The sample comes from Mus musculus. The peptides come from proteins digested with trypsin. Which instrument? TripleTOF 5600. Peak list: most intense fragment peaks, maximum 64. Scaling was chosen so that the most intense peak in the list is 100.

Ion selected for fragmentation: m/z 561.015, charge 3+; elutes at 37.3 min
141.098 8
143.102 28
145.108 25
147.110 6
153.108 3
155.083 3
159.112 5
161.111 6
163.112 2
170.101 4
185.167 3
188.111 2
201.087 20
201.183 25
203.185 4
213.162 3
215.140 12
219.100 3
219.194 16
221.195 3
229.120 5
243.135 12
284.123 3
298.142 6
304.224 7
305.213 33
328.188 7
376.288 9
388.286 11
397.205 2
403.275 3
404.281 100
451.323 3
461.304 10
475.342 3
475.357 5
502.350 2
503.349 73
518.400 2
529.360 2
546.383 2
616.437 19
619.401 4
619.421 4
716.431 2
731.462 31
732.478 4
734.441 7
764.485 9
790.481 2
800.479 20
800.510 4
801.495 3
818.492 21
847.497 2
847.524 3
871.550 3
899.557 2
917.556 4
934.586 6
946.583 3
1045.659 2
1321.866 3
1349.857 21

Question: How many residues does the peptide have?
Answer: Peptide length = 10 residues.

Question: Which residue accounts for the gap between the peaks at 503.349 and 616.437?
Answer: A gap of 113.088 fits leucine or isoleucine (L/I), residue mass 113.084.

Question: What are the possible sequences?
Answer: [iTRAQ8plex]-VVLDSVK[iTRAQ8plex]LEA (confidence 99%)

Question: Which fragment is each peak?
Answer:
- 185.167: int VL-CO
- 201.087: y2-H2O+
- 213.162: int VL
- 215.140: int LE-CO
- 219.100: y2+
- 229.120: int LD
- 243.135: int LE
- 305.213: intact tag
- 328.188: int VLD
- 376.288: a1+
- 404.281: b1+
- 475.357: a2+
- 503.349: b2+
- 616.437: b3+
- 731.462: b4+
- 764.485: y4+
- 800.479: b5-H2O+
- 818.492: b5+
- 899.557: b6-H2O+
- 917.556: b6+
- 1321.866: a7+
- 1349.857: b7+

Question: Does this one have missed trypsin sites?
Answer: Total missed: 1 (after K7).

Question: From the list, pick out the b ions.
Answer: b1, b2, b3, b4, b5, b6 and b7.